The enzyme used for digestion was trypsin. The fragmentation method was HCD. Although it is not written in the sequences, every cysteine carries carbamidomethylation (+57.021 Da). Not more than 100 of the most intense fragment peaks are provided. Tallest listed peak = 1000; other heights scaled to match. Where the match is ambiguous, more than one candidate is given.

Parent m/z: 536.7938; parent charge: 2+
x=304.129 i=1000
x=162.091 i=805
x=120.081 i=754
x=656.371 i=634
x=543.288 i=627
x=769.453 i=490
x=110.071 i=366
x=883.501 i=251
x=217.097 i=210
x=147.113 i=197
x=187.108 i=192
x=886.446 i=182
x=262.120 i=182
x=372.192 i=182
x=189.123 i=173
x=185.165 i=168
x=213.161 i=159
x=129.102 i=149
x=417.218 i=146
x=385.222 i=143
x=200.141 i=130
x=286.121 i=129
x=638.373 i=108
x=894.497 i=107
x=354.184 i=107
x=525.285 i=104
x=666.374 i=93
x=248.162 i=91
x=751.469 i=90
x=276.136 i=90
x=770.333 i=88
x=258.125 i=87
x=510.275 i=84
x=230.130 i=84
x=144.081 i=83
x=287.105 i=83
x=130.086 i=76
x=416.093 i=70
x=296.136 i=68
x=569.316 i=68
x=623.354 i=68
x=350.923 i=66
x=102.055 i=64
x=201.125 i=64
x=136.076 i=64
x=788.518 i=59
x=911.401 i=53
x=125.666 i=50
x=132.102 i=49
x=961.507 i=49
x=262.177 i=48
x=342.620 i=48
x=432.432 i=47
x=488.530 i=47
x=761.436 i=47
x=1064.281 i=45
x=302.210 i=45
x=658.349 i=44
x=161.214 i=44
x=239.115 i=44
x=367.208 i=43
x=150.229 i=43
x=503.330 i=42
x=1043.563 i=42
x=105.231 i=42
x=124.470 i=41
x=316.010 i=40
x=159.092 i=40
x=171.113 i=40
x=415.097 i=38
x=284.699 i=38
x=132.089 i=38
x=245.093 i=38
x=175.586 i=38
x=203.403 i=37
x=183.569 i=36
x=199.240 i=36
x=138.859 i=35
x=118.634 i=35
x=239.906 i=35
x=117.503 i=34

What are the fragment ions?
imm(H) (110.071), imm(F) (120.081), y1-18 (129.102), y1-17 (130.086), y1 (147.113), a1 (162.091), internal LG (171.113), internal TH (239.115), y2 (248.162), a2 (276.136), b2-18 (286.121), b2-17 (287.105), internal GTH (296.136), b2 (304.129), y3-18 (367.208), y3 (385.222), b3 (417.218), y5-18 (525.285), y5 (543.288), b5-18 (569.316), y6-18 (638.373), y6 (656.371), y7 (769.453), y8 (883.501)

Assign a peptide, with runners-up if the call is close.
#1 [+42.0106]-FNILGTHTK 0.99

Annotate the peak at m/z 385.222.
mz=385.222; ion=y3; description=the last 3 residues (HTK), charge 1+